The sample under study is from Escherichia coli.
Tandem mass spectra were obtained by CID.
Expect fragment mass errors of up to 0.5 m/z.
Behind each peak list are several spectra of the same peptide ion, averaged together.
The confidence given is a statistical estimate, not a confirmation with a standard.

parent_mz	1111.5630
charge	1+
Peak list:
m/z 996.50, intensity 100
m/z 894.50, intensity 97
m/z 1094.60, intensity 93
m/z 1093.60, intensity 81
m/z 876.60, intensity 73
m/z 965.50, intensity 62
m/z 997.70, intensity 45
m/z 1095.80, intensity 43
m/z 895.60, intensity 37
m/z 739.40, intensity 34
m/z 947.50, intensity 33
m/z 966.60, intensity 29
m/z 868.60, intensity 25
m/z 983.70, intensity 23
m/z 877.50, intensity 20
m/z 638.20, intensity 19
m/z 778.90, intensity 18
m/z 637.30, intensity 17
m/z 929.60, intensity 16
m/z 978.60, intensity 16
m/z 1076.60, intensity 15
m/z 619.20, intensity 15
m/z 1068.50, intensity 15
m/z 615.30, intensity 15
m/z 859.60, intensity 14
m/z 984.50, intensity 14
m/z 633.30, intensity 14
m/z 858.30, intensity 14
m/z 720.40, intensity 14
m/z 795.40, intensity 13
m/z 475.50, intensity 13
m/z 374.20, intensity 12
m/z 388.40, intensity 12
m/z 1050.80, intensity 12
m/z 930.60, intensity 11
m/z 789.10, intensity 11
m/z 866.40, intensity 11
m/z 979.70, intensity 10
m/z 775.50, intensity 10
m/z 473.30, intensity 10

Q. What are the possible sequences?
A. DKETYTGVAK [high, 99%]

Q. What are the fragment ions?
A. y4 374.20, y5 475.50, b5-H2O 619.20, b5 637.30, y6 638.20, b6-H2O 720.40, y7 739.40, b7 795.40, a8 866.40, y8 868.60, b8-H2O 876.60, b8-H2O isotope 877.50, b8 894.50, b8 isotope 895.60, b9-H2O 947.50, b9 965.50, b9 isotope 966.60, y9-H2O 978.60, y9-H2O isotope 979.70, y9 996.50, p-H2O 1093.60, p-NH3 1094.60

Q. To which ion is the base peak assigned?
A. It is y9 at m/z 996.50: the last 9 residues (KETYTGVAK), charge 1+.

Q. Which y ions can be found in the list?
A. y4, y5, y6, y7, y8 and y9.

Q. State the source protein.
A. sn-glycerol-3-phosphate-binding periplasmic protein UgpB (ugpB, P0AG80), residues 317 to 326.